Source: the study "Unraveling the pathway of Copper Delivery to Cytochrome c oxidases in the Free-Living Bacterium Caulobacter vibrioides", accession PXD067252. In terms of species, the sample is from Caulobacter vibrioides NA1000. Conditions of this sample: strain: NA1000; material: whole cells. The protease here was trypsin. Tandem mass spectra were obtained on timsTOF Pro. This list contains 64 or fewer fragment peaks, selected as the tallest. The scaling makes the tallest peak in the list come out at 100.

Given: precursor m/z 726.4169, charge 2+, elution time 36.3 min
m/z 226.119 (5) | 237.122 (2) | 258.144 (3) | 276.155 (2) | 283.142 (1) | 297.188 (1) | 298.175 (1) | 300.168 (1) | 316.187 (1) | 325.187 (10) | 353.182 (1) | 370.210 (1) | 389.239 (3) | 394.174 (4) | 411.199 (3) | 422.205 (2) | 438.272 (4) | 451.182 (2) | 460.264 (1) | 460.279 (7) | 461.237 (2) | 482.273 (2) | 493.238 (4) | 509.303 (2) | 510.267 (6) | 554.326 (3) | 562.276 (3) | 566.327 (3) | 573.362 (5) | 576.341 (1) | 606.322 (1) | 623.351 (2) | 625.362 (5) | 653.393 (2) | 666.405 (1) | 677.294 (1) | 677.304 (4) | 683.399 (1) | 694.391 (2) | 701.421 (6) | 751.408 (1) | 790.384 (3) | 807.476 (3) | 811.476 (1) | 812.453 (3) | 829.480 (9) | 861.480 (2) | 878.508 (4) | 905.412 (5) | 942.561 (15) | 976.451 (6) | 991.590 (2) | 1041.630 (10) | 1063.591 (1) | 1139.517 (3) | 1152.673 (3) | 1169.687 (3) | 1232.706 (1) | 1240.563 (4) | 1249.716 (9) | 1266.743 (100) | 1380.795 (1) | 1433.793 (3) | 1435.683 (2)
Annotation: 276.155 y2 +EK, 389.239 y3 +I, 460.279 y4 +A, 573.362 y5 +L, 701.421 y6 +Q, 829.480 y7 +Q, 942.561 y8 +L, 1041.630 y9 +V, 1169.687 y10 +Q, 1266.743 y11 +P, 1380.795 y12 +N, 283.142 b3 +ANP, 411.199 b4 +Q, 510.267 b5 +V, 623.351 b6 +L, 751.408 b7 +Q, 1063.591 b10 +QLA, 258.144 y2-H2O, 811.476 y7-H2O, 812.453 y7-NH3, 1152.673 y10-NH3, 576.341 y10-H2O++, 1249.716 y11-NH3, 625.362 y11-NH3++, 394.174 b4-NH3, 493.238 b5-NH3, 606.322 b6-NH3, 482.273 a5, 226.119 int PQ, 325.187 int PQV, 370.210 int LQQ, 438.272 int PQVL, 566.327 int PQVLQ, 694.391 int PQVLQQ
Proposed sequence: ANPQVLQQLAIEK (confident, 99%)
Theoretical neutral mass: 1450.8144 Da
Precursor mass error: +3.4 ppm
Intensity explained: 78%
Cleavages seen: 11 of 12
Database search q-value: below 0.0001
From protein: Stomatin/prohibitin-related protein (CCNA_02619, A0A0H3CA87)
Protein positions: 270-282
Species: Caulobacter vibrioides
Observed mass: 1450.819 Da
Stretches of unproven order: E12-K13